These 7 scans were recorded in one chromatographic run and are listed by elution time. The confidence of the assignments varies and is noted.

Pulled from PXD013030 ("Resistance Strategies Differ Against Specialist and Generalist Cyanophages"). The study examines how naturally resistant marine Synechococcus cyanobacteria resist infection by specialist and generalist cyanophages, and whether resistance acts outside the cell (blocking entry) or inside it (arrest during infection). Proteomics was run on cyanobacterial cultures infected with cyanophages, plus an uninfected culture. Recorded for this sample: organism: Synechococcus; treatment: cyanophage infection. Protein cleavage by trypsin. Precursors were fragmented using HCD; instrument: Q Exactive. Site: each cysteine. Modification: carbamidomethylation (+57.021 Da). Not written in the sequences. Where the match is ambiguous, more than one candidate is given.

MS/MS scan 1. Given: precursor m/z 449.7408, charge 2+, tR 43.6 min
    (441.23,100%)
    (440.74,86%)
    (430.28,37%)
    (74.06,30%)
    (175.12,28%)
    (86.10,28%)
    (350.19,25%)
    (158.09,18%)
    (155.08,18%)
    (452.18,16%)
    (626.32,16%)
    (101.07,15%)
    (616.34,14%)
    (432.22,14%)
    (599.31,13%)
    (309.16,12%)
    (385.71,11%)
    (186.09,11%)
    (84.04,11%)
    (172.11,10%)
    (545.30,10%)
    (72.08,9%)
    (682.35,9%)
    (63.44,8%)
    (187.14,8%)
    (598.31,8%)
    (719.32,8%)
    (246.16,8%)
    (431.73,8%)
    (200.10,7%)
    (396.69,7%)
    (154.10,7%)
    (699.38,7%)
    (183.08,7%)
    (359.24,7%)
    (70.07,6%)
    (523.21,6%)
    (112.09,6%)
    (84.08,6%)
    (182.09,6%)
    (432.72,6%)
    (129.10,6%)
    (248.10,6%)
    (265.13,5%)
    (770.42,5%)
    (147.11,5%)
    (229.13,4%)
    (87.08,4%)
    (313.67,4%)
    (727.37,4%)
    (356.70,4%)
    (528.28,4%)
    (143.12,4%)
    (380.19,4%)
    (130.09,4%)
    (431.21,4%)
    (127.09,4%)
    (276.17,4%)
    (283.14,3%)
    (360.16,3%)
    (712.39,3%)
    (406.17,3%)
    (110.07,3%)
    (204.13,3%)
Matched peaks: 441.23 p-NH3++, 440.74 p-H2O++, 175.12 y1, 86.10 immonium L/I, 350.19 y6++, 158.09 y1-NH3, 101.07 a1, 385.71 y7++, 84.04 immonium Q-NH3, 172.11 a2, 682.35 y6-NH3, 200.10 b2, 699.38 y6, 183.08 b2-NH3, 70.07 immonium P, 112.09 immonium R-NH3, 182.09 b2-H2O, 770.42 y7
Candidates, best first: {"QAADQLPR": "65%", "anything else": "35%"}

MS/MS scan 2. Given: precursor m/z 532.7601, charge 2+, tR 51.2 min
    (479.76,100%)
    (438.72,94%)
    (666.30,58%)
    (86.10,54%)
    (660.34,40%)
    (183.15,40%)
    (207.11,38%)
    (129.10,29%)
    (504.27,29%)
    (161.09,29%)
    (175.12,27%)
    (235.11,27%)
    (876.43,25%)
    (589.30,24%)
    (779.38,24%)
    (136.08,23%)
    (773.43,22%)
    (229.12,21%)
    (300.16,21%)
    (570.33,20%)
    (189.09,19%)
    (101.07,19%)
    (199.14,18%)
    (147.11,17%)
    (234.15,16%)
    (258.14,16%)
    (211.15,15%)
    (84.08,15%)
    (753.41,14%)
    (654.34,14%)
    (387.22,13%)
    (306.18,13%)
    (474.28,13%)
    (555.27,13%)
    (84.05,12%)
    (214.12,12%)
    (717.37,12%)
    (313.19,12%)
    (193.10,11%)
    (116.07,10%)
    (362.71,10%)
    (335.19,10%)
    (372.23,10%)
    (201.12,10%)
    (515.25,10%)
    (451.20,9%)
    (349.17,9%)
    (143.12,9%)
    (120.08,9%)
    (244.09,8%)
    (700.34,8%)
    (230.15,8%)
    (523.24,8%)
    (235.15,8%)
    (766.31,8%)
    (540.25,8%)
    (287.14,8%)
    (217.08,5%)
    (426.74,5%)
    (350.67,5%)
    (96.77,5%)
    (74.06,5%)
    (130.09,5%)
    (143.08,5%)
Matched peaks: 438.72 y8++, 666.30 y6, 86.10 immonium L/I, 129.10 y1-H2O, 161.09 a2, 876.43 y8, 779.38 y7, 189.09 b2, 147.11 y1, 234.15 y2, 258.14 a3, 84.08 immonium K-NH3, 84.05 immonium E-H2O, 335.19 y3, 74.06 a1, 130.09 y1-NH3
Candidates, best first: {"TSPISEDTSK": "99%"}
Calculated monoisotopic mass: 1063.5033 Da
Error: +2.2 ppm

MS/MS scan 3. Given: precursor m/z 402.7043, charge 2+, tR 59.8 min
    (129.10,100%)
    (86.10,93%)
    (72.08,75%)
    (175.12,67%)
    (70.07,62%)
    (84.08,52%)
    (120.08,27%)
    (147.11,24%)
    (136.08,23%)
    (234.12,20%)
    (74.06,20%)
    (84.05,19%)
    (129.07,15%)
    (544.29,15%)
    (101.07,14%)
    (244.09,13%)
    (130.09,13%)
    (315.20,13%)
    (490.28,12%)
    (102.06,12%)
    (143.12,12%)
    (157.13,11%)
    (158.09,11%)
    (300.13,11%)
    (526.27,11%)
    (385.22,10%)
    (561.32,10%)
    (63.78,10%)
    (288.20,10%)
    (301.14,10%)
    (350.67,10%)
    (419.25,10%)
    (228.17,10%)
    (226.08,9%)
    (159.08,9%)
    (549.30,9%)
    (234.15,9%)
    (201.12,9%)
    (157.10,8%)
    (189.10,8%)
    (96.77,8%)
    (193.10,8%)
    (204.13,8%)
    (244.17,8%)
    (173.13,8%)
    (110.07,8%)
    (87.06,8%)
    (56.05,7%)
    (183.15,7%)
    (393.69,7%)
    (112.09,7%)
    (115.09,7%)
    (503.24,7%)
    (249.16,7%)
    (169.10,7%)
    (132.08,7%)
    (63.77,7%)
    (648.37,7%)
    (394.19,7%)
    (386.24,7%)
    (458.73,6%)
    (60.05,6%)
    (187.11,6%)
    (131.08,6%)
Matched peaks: 86.10 immonium L/I, 175.12 y1, 129.07 b2, 544.29 y5-NH3, 101.07 a2, 244.09 b3, 490.28 y4, 158.09 y1-NH3, 561.32 y5, 419.25 y3, 226.08 b3-H2O, 393.69 p-H2O++, 112.09 immonium R-NH3, 394.19 p-NH3++
Candidates, best first: {"AGDAALMR": "98%"}
Calculated monoisotopic mass: 803.3960 Da
Error: -2.4 ppm

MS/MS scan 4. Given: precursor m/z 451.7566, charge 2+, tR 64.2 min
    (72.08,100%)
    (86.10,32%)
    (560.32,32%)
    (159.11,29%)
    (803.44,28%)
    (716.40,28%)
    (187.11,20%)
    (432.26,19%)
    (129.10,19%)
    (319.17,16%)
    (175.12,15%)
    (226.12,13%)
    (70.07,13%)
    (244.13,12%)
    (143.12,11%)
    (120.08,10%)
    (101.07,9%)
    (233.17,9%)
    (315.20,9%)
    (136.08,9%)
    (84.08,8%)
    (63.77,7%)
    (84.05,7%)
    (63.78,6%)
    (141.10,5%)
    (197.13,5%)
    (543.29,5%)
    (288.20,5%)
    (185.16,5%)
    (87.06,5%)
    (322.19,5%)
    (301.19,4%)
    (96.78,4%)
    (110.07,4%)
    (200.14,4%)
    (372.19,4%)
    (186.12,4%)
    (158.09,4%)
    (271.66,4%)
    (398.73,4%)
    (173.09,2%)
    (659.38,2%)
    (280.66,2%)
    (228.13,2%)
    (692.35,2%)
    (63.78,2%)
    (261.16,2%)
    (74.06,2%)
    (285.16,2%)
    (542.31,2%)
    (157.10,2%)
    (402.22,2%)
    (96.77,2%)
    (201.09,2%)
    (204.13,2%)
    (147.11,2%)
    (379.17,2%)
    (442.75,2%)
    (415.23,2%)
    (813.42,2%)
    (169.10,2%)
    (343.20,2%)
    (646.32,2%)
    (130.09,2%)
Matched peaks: 72.08 immonium V, 86.10 immonium L/I, 560.32 y5, 159.11 a2, 803.44 y8, 716.40 y7, 187.11 b2, 432.26 y4, 129.10 int GV-CO, 319.17 y3, 175.12 y1, 226.12 b3-H2O, 244.13 b3, 101.07 immonium Q, 315.20 a4, 84.05 immonium Q-NH3, 543.29 y5-NH3, 200.14 int VQ-CO, 372.19 int SGVQ, 158.09 y1-NH3, 271.66 y5-H2O++, 659.38 y6, 280.66 y5++, 228.13 int VQ, 285.16 int GVQ, 542.31 y5-H2O, 157.10 int GV, 402.22 y8++, 442.75 p-H2O++, 415.23 y4-NH3, 169.10 b2-H2O, 343.20 b4
Candidates, best first: {"VSGVQIGSR": "99%"}
Calculated monoisotopic mass: 901.4981 Da
Error: +0.6 ppm

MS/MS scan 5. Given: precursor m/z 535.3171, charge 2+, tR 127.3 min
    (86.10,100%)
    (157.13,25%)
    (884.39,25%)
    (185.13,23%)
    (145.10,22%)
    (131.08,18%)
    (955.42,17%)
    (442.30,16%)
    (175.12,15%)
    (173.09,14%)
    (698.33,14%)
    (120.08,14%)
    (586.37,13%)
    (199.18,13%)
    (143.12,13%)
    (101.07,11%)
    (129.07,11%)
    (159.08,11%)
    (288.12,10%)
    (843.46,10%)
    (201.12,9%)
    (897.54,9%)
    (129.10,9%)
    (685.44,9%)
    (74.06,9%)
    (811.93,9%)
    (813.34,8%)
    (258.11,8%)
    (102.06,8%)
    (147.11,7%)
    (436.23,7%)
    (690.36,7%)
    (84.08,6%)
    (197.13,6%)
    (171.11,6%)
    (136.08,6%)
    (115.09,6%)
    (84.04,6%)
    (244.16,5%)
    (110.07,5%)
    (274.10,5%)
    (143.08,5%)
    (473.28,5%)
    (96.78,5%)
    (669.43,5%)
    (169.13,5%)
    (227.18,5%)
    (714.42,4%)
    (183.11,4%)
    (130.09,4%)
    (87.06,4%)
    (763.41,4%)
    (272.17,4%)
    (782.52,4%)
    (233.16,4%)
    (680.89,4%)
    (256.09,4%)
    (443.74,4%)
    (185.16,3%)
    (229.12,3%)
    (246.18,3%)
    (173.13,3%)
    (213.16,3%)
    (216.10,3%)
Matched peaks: 86.10 immonium L/I, 145.10 a2, 442.30 y4, 173.09 b2, 288.12 b3, 897.54 y8, 129.10 y1-H2O, 74.06 a1, 147.11 y1, 84.08 immonium K-NH3, 669.43 y6, 130.09 y1-NH3, 87.06 immonium N, 782.52 y7, 246.18 y2
Candidates, best first: {"TADLNIPVVK": "99%"}
Calculated monoisotopic mass: 1068.6179 Da
Error: +1.6 ppm
Probable co-eluting peptide: IAADFDNFR, 2+, precursor 534.76. Ions: 175.12 y1, 185.13 b2, 436.23 y3, 698.33 y5, 884.39 y7, 955.42 y8

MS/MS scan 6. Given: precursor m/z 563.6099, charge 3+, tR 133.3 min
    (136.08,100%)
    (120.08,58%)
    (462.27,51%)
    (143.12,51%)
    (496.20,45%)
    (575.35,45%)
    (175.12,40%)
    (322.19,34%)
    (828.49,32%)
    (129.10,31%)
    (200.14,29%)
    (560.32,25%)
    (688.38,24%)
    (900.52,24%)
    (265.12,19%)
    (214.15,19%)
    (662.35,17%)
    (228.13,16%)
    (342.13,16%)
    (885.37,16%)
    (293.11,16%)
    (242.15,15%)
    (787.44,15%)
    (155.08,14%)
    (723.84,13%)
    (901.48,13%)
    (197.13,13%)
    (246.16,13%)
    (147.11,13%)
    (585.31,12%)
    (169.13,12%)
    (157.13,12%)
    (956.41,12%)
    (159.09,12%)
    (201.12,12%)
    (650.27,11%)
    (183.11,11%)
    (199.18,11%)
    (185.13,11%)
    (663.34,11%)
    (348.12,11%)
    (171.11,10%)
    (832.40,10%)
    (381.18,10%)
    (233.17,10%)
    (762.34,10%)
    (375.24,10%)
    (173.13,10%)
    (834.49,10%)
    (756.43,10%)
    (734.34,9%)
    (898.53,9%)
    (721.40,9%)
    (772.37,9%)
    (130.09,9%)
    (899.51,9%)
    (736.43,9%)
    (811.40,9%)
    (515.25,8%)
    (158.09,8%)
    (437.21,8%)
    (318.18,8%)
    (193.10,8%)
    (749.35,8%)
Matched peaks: 136.08 immonium Y, 462.27 y4, 496.20 int PGPED, 575.35 y5, 175.12 y1, 828.49 y8, 662.35 y13++, 342.13 int PED, 585.31 y11++, 348.12 b3-H2O, 381.18 int PGPE, 375.24 y3, 158.09 y1-NH3
Candidates, best first: {"DSYPGPEDPGVISVTR": "90%"}
Calculated monoisotopic mass: 1687.8053 Da
Error: +1.5 ppm

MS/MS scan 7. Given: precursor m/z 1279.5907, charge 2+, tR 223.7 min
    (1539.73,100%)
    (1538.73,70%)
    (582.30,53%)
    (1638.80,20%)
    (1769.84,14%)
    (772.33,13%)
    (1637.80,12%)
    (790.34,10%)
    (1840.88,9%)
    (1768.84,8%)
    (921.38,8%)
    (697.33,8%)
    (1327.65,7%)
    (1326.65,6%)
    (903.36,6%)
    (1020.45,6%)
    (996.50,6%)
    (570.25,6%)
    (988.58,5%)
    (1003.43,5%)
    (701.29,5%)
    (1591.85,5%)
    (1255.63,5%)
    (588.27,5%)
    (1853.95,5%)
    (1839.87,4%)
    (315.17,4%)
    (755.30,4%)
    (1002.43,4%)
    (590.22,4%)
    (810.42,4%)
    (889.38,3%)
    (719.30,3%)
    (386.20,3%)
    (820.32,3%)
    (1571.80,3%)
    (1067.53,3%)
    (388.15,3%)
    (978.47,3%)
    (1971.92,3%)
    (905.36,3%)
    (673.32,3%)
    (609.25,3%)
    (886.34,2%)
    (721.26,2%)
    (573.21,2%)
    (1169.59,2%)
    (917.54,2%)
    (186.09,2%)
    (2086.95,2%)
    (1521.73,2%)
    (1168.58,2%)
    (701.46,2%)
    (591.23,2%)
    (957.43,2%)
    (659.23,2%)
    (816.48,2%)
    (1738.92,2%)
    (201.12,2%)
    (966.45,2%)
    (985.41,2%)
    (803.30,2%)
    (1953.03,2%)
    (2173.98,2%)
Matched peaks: 1539.73 y13 iso1, 1538.73 y13, 582.30 y4, 1638.80 y14 iso1, 1769.84 y15 iso1, 772.33 b8-H2O, 1637.80 y14, 790.34 b8, 1840.88 y16 iso1, 1768.84 y15, 921.38 b9, 697.33 y5, 1327.65 y11 iso1, 1326.65 y11, 903.36 b9-H2O, 1020.45 b10, 996.50 y7, 570.25 b6-H2O, 1003.43 b10-NH3, 701.29 b7-H2O, 588.27 b6, 1839.87 y16, 315.17 b3, 1002.43 b10-H2O, 810.42 y6, 719.30 b7, 386.20 b4, 1067.53 y8, 388.15 int NASD, 1169.59 y9 iso1, 186.09 int NA, 1168.58 y9, 201.12 b2
Candidates, best first: {"SINASDMAMVPDASTAWIDPFYR": "99%"}
Calculated monoisotopic mass: 2557.1617 Da
Error: +2.0 ppm